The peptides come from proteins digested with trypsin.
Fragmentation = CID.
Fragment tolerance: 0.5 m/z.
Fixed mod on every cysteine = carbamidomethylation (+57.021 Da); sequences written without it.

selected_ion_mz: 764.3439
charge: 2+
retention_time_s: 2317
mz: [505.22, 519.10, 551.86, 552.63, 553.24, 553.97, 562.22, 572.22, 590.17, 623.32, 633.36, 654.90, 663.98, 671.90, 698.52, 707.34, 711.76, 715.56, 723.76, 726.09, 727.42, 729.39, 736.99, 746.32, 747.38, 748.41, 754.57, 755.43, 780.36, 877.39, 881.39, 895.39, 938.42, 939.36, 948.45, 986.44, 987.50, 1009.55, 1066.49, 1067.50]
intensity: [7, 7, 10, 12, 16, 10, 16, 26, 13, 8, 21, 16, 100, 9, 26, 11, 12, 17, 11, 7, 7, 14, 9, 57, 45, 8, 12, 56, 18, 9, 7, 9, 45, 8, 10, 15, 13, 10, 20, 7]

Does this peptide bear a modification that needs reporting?
None.

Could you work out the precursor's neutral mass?
Taking the proton mass 1.00728 off the m/z and then multiplying by 2 gives 1526.673 Da.

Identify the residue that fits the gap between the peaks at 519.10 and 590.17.
With a residue mass of 71.04, alanine (A) matches the gap of 71.07.

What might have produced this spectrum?
GGSPYGAGTFAGADGSR
How sure: secure

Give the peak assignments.
505.22 y5; 519.10 b6; 562.22 y6; 572.22 b7-H2O; 590.17 b7; 633.36 y7; 663.98 y14 2+; 707.34 y15 2+; 755.43 p-H2O 2+; 780.36 y8; 877.39 b10-H2O; 881.39 y9; 895.39 b10; 938.42 y10; 939.36 y10 iso1; 948.45 b11-H2O; 1009.55 y11; 1066.49 y12; 1067.50 y12 iso1

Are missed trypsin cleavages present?
No, none.

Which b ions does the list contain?
b6, b7 and b10.

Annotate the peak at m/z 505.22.
The ion y5 accounts for m/z 505.22: the last 5 residues (ADGSR), charge 1+.